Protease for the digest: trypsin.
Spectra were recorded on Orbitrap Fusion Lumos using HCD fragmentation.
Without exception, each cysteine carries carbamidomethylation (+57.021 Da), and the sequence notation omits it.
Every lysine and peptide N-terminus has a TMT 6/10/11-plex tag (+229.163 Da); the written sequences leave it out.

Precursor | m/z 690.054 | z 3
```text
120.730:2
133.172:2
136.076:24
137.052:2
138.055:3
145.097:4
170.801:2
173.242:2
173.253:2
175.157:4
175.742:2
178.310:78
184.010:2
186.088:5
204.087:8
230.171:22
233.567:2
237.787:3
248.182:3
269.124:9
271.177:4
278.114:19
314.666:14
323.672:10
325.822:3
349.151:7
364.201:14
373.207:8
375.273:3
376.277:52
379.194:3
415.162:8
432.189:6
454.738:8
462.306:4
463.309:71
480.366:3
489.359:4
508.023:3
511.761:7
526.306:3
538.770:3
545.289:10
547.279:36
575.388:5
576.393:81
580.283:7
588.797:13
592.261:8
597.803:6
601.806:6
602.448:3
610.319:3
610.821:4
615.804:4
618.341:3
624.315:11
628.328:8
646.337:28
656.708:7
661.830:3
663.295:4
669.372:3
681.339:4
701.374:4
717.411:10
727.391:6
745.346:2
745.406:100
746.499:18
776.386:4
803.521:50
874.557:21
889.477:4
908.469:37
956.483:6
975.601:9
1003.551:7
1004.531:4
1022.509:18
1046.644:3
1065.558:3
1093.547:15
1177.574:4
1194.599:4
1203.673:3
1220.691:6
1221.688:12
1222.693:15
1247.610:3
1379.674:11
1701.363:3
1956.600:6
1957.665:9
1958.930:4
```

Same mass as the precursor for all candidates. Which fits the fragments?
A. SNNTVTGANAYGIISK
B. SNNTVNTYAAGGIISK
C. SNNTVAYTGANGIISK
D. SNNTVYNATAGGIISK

The answer is D, SNNTVYNATAGGIISK. b and y ions matched to peaks: 9 for A, 11 for B, 8 for C and 16 for D.

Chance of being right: 99%
Ions assigned:
745.406	b_5
576.393	y_3
463.309	y_2
376.277	y_1
803.521	y_6
908.469	b_6
646.337	b_4
136.076	Imm-Y
230.171	cleaved tag
874.557	y_7
278.114	internal YN
746.499	y_5
1022.509	b_7
1093.547	b_8
1379.674	b_12
717.411	a_5
545.289	b_3
975.601	y_8
628.328	b_4-18
349.151	internal YNA
727.391	b_5-18
186.088	internal NA
1194.599	b_9
1177.574	b_9-17
1065.558	a_8
1046.644	y_9
618.341	a_4